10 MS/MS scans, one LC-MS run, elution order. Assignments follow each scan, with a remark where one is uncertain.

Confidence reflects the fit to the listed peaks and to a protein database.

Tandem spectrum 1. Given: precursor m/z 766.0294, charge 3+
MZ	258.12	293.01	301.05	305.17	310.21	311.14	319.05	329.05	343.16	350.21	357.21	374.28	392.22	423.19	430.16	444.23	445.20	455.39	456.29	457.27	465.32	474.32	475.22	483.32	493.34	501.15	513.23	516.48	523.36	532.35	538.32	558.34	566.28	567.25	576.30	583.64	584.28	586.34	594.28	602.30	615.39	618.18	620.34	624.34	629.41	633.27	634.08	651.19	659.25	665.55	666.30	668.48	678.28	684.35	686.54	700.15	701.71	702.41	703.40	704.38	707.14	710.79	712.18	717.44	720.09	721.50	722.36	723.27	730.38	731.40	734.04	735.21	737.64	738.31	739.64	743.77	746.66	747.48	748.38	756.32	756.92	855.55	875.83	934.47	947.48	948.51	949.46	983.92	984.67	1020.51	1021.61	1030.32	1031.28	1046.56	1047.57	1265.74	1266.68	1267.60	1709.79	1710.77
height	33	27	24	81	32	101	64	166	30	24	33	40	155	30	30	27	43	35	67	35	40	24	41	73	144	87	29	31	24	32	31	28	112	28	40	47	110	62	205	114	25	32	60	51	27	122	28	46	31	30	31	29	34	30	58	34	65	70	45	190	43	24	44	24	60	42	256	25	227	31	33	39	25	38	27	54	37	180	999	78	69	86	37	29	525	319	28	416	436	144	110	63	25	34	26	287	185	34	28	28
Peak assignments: -
Match: no confident match

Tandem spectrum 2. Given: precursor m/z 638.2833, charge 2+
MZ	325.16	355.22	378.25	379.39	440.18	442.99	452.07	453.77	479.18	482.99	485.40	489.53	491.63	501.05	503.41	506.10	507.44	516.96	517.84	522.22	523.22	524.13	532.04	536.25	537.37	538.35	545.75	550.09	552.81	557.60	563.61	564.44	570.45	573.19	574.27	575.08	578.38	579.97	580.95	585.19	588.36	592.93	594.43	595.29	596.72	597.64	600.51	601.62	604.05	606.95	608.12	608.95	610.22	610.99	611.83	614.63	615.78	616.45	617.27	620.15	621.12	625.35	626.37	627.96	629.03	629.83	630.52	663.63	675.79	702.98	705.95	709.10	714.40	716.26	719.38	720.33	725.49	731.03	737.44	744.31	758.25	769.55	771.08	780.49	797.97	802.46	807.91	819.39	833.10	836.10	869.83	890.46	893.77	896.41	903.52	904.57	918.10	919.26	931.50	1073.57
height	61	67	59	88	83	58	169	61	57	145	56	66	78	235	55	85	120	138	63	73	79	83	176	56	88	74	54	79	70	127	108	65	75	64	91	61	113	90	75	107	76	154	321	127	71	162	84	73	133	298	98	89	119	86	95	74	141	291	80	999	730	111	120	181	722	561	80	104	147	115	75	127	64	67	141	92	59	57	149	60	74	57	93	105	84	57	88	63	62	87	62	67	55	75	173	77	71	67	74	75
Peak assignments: -
Match: unassigned

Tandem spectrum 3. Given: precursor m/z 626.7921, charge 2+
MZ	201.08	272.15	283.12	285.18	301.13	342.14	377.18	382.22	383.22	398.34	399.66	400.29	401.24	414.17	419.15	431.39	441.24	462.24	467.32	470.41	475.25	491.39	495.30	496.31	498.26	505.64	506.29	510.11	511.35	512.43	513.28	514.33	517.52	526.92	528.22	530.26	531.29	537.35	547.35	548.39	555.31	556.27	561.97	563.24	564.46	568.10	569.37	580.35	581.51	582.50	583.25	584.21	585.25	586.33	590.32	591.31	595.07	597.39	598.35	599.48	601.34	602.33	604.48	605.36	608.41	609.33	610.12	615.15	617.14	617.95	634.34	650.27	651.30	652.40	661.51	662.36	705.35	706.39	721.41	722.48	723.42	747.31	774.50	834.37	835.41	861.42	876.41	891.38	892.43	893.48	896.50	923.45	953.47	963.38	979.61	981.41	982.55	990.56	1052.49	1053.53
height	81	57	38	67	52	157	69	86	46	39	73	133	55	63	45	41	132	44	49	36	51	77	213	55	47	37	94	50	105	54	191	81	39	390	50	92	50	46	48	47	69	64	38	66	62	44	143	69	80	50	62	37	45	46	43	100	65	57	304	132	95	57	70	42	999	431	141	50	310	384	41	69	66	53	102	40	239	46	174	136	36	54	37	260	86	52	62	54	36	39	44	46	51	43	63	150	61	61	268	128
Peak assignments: y3 377.18 | y4 506.29 | y5 634.34 | y6 705.35 | y7 834.37 | y8 981.41 | y9 1052.49 | y9^2+ 526.92 | b2 201.08 | b4 419.15 | b7 747.31 | b8 876.41 | b5-18 530.26 | b6-18 601.34 | a6 591.31 | precursor-18^2+ 617.95 | y6 isotope 706.39 | y7 isotope 835.41 | y8 isotope 982.55 | y9 isotope 1053.53
Match: SIAFEAQESDR
Confidence: 0.99
Molecular formula: C52H81N15O21; Share of listed intensity explained: 28%; Bonds covered: 7 of 10; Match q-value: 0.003

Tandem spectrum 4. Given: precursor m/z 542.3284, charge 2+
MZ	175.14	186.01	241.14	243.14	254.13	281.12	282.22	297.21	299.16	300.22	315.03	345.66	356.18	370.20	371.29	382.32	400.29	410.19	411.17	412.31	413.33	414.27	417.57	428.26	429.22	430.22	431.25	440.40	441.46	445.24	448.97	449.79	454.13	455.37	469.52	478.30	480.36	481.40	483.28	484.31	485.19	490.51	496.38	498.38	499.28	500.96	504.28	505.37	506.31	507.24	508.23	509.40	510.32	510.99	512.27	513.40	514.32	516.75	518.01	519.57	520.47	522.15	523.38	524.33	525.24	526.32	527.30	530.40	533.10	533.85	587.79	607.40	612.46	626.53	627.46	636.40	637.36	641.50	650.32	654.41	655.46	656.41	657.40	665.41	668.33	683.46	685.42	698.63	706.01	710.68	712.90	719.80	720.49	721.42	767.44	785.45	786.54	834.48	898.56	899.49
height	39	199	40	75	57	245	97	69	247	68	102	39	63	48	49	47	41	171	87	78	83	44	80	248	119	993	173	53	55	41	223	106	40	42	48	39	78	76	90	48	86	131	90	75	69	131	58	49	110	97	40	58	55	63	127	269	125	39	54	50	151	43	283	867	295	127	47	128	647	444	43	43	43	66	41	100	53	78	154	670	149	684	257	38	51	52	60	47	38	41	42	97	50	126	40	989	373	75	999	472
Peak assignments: y1 175.14 | y4 430.22 | y6 656.41 | y7 785.45 | y8 898.56 | b2 186.01 | b3 299.16 | b4 428.26 | b6 654.41 | y7-18 767.44 | b3-18 281.12 | b4-18 410.19 | b5-18 523.38 | b5-17 524.33 | b6-18 636.40 | b8-18 834.48 | a4 400.29 | precursor-18^2+ 533.10 | y4 isotope 431.25 | b5-17 isotope 525.24 | b6 isotope 655.46 | y6 isotope 657.40 | y7 isotope 786.54 | y8 isotope 899.49
Match: GKIEILPTGR
Confidence: 0.95
Molecular formula: C48H86N14O14; Share of listed intensity explained: 60%; Bonds covered: 5 of 9; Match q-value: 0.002

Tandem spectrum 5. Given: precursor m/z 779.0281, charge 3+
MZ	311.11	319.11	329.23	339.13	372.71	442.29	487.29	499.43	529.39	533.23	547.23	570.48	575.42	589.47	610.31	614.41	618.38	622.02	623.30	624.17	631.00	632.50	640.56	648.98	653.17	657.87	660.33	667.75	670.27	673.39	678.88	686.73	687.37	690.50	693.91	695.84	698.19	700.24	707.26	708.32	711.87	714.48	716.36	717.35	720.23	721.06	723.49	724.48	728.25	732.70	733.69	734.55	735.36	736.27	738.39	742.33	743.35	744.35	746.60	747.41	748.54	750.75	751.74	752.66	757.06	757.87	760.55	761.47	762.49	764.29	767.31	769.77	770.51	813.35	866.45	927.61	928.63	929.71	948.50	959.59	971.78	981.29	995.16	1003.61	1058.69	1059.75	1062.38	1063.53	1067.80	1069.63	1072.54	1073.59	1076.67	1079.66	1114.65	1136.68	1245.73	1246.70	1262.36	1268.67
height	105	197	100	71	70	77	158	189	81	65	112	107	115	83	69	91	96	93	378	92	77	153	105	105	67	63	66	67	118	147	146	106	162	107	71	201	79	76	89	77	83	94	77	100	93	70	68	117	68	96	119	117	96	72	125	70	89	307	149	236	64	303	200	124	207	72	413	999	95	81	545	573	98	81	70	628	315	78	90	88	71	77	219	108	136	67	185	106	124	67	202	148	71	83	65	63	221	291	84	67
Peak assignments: -
Match: unassigned

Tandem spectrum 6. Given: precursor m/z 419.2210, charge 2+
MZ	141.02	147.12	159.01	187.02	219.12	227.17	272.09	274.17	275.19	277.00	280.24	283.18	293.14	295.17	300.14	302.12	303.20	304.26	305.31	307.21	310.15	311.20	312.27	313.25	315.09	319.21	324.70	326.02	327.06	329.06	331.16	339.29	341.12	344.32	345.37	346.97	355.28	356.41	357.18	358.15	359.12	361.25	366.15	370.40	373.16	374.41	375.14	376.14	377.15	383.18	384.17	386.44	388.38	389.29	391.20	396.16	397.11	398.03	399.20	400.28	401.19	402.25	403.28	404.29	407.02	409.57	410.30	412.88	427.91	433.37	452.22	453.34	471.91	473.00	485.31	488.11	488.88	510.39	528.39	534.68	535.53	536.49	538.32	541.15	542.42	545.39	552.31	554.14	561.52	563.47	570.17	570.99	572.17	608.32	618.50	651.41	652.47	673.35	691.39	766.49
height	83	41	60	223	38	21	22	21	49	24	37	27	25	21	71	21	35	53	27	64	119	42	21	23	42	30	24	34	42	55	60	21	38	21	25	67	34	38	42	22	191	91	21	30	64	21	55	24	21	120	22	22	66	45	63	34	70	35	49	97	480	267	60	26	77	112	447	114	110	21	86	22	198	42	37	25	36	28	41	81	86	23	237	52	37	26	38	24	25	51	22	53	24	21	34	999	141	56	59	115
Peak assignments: y1 147.12 | y2 310.15 | y4 538.32 | y5 651.41 | y6 766.49 | b2 187.02 | b3 300.14 | b6 691.39 | y2-17 293.14 | b6-18 673.35 | precursor-18^2+ 410.30 | y5 isotope 652.47
Match: ADLDLYK
Confidence: 0.35

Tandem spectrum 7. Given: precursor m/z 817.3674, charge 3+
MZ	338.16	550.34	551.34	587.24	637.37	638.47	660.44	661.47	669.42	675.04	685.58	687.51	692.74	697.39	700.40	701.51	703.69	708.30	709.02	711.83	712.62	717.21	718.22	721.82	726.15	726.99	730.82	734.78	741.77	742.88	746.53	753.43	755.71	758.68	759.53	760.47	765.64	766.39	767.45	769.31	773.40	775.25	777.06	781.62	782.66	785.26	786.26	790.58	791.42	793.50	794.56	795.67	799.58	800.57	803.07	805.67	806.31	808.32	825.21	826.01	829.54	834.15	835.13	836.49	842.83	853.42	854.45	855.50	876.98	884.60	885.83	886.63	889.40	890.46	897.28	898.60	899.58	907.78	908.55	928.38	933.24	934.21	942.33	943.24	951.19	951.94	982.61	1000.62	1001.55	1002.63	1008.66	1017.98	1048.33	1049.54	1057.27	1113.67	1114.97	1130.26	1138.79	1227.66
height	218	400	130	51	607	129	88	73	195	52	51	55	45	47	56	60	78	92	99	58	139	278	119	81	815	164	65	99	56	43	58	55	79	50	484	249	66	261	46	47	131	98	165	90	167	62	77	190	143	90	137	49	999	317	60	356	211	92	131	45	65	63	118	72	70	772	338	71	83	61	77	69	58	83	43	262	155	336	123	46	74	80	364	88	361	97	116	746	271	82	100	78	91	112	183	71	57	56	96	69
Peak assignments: -
Match: no reliable match

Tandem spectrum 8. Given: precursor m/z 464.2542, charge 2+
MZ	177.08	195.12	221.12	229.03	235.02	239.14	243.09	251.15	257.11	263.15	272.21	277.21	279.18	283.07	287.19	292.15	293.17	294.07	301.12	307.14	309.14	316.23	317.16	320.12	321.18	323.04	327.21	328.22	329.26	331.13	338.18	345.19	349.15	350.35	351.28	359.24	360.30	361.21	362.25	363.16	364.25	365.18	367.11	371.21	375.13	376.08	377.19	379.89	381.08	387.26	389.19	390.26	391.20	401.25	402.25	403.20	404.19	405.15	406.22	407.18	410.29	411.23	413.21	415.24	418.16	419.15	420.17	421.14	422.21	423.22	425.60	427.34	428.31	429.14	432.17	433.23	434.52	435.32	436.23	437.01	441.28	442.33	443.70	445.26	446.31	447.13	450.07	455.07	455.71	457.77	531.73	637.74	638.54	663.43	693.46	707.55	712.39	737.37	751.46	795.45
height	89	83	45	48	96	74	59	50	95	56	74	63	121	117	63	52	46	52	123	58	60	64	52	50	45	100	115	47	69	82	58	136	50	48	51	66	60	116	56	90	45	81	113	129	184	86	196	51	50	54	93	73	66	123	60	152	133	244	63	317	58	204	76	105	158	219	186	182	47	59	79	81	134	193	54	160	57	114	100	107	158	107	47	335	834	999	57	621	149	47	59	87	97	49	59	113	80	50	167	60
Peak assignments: -
Match: no reliable match

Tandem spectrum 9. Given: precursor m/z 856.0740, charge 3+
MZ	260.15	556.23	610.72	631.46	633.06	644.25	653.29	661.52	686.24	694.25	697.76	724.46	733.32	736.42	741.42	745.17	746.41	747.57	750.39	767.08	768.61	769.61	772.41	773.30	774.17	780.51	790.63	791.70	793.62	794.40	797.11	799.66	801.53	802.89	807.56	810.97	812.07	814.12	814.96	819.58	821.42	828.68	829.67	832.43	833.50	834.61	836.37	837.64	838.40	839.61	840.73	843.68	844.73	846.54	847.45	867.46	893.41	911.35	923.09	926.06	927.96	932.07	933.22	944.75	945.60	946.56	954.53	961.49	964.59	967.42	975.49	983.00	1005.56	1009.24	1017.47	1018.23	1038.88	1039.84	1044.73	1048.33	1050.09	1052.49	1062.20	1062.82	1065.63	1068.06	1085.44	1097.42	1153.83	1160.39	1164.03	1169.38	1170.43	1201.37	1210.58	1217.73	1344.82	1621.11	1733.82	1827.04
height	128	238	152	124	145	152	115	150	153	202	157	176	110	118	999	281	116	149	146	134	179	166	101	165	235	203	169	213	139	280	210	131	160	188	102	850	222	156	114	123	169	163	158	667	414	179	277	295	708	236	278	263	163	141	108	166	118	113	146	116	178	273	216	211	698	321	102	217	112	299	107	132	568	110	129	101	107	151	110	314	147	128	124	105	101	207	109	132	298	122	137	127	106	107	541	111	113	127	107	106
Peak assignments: -
Match: unassigned

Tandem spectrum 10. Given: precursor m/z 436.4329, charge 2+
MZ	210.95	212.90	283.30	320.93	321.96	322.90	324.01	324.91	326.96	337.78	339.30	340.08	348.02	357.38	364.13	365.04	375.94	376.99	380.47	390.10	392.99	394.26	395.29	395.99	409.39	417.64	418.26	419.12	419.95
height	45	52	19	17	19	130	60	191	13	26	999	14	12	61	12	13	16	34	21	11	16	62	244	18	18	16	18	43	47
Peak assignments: -
Match: unassigned

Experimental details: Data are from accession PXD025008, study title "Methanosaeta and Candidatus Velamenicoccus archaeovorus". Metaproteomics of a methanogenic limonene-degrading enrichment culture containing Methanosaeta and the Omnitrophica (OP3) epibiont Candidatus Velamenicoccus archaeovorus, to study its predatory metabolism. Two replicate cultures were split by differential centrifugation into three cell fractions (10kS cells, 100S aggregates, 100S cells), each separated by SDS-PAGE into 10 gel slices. Conditions of this sample: run type: fraction series; organism: Methanosaeta and Candidatus Velamenicoccus archaeovorus (enrichment culture); material: cells; medium: methanogenic medium with limonene as carbon source; fraction: gel slice 02. The digestion used trypsin. The instrument in this experiment was LTQ Orbitrap Velos; ions were fragmented by CID. Fragment m/z values are accurate only to about 0.5.